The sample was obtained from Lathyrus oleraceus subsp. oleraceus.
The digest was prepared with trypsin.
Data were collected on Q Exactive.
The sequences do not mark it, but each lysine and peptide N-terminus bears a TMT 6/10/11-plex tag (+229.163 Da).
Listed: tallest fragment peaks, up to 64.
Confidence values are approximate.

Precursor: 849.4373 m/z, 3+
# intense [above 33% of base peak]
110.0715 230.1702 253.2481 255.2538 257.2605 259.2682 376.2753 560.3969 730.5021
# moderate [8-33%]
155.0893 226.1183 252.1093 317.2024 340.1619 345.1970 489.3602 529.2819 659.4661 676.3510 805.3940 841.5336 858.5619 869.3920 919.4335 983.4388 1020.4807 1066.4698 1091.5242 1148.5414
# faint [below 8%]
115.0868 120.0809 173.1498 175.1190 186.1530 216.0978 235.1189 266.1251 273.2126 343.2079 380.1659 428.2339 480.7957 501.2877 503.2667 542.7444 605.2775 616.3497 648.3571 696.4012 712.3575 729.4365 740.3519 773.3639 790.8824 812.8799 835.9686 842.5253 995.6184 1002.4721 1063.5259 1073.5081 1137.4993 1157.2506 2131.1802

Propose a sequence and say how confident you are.
DM(ox)TFENTAGPQNHQAVALK
Assignment confidence: probable, 90%

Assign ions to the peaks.
110.0715: H immonium, 120.0809: F immonium, 226.1183: AGP internal, 230.1702: tag ion, 317.2024: a1, 340.1619: PQN internal, 345.1970: b1, 376.2753: y1, 380.1659: QNH internal, 428.2339: b2-CH4SO, 489.3602: y2, 529.2819: b3-CH4SO, 560.3969: y3, 605.2775: PQNHQ internal, 659.4661: y4, 676.3510: b4-CH4SO, 696.4012: y11++, 712.3575: a4, 730.5021: y5, 740.3519: b4, 805.3940: b5-CH4SO, 841.5336: y6-NH3, 858.5619: y6, 869.3920: b5, 919.4335: b6-CH4SO, 983.4388: b6, 995.6184: y7, 1020.4807: b17-H2O++, 1066.4698: b7-H2O, 1091.5242: b8-CH4SO, 1137.4993: b8-H2O, 1148.5414: b9-CH4SO